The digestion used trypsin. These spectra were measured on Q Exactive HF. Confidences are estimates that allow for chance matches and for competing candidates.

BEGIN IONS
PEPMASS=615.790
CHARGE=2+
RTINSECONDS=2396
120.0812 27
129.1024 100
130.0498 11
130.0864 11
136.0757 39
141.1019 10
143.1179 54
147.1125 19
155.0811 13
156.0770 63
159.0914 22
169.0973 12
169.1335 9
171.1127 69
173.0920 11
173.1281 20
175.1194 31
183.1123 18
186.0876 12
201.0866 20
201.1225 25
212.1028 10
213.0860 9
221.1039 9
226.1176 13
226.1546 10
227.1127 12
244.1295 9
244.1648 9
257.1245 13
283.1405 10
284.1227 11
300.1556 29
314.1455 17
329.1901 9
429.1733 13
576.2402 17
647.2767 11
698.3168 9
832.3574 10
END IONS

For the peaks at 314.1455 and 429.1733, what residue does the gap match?
The separation is 115.0278, consistent with aspartate (D) at residue mass 115.0269.

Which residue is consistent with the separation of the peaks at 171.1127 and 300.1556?
The gap comes to 129.0429. The residue that fits is glutamate (E), residue mass 129.0426.

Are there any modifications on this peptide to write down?
Modifications to report: none.

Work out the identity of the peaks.
156.0770,y1
227.1127,y2
314.1455,y3
429.1733,y4
576.2402,y5
647.2767,y6
832.3574,y8
171.1127,b2
300.1556,b3
143.1179,a2
257.1245,internal-NAA
120.0812,Imm-F

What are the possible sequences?
VAEVNAAFDSAH, secure

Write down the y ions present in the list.
y1, y2, y3, y4, y5, y6 and y8.